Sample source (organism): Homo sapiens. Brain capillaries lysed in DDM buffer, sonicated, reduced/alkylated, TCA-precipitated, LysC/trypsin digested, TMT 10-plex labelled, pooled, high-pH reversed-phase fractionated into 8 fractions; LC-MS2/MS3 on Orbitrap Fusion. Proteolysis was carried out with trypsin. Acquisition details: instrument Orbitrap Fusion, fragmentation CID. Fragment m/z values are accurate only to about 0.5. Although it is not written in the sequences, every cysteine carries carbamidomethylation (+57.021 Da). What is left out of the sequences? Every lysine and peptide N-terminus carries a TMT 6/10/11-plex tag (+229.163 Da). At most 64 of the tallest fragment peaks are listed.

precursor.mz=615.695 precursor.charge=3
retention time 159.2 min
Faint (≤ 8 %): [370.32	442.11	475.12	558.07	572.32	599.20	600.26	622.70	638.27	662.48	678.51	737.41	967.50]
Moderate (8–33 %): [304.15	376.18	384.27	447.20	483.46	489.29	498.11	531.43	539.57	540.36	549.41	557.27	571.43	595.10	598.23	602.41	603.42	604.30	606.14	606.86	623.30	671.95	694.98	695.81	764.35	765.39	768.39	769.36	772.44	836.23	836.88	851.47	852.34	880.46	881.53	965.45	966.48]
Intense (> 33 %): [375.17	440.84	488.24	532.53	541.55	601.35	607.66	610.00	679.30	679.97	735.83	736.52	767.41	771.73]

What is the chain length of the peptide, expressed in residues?
14 residues in total.

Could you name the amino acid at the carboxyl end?
Arginine, R.

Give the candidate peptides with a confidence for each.
LVEPVINSYLLAER
Probability correct: 0.99

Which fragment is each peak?
304.15 = y(2), 375.17 = y(3), 488.24 = y(4), 601.35 = y(5), 764.35 = y(6), 851.47 = y(7), 965.45 = y(8), 483.46 = y(8)²⁺, 571.43 = b(3), 767.41 = b(5), 880.46 = b(6), 498.11 = b(7)²⁺, 541.55 = b(8)²⁺, 623.30 = b(9)²⁺, 679.30 = b(10)²⁺, 735.83 = b(11)²⁺, 771.73 = b(12)²⁺, 836.23 = b(13)²⁺, 532.53 = b(8)-H2O²⁺, 610.00 = precursor-H2O³⁺, 572.32 = b(3)+i, 602.41 = y(5)+i, 768.39 = b(5)+i